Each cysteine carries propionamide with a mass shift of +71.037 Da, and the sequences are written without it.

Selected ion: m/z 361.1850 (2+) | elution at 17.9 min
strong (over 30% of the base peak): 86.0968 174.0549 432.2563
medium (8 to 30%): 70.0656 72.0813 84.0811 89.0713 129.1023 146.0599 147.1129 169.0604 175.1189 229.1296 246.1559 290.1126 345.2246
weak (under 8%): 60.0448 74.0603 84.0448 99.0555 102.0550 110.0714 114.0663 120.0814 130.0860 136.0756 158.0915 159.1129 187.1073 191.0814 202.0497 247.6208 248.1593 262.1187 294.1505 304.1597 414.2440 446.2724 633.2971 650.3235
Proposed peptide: M(ox)AASGLR
Confidence: leaning
Precursor neutral mass: 720.355 Da
Assignments:
60.04,S immonium
86.10,L/I immonium
158.09,y1-NH3
175.12,y1
191.08,a2
262.12,a3
290.11,b3
345.22,y3
414.24,y4-H2O
432.26,y4

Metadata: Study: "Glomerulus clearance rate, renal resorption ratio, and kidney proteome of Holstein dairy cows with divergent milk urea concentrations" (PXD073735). Sample: Bos taurus. Sample conditions: strain: German Holstein; material: kidney cortex and medulla; medium: total mixed ration, 15% crude protein. The proteins had been digested by trypsin. Instrument: Q Exactive HF.